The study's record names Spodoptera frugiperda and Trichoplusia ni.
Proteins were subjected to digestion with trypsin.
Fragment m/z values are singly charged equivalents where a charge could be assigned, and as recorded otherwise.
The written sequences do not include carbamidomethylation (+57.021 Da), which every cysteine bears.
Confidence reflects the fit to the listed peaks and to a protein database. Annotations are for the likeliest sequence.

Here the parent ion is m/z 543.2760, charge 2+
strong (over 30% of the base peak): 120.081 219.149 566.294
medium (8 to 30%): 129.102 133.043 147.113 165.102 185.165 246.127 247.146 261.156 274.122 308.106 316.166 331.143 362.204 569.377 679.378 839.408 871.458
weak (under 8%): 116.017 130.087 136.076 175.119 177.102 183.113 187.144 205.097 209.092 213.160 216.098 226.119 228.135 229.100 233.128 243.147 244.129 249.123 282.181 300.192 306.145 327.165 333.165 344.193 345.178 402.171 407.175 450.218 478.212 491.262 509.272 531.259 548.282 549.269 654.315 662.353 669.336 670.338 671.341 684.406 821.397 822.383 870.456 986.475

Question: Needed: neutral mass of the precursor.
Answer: By the relation M = (m/z − 1.00728) × 2, M is 1084.537 Da.

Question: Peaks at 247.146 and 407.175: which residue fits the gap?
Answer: Observed 160.029, residue mass 160.031, matched to cysteine (C) with carbamidomethylation.

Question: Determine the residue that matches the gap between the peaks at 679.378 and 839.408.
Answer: gap=160.030; residue=cysteine (C) with carbamidomethylation; residue mass=160.031

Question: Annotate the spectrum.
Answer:
  147.113 y1
  261.156 y2
  362.204 y3
  509.272 y4
  566.294 y5
  679.378 y6
  839.408 y7
  986.475 y8
  247.146 b2
  407.175 b3
  129.102 y1-H2O
  130.087 y1-NH3
  243.147 y2-H2O
  244.129 y2-NH3
  344.193 y3-H2O
  345.178 y3-NH3
  491.262 y4-H2O
  548.282 y5-H2O
  549.269 y5-NH3
  662.353 y6-NH3
  821.397 y7-H2O
  822.383 y7-NH3
  219.149 a2
  177.102 int GF-CO
  205.097 int GF
  216.098 int TN
  246.127 int CI-CO
  249.123 int FT
  274.122 int CI
  306.145 int GFT
  308.106 int FC
  331.143 int CIG
  478.212 int FCIG
  120.081 Imm-F
  133.043 Imm-C(cam)

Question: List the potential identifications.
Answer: VFCIGFTNK
Confidence in the match: 0.99

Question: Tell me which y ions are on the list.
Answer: y1, y2, y3, y4, y5, y6, y7 and y8.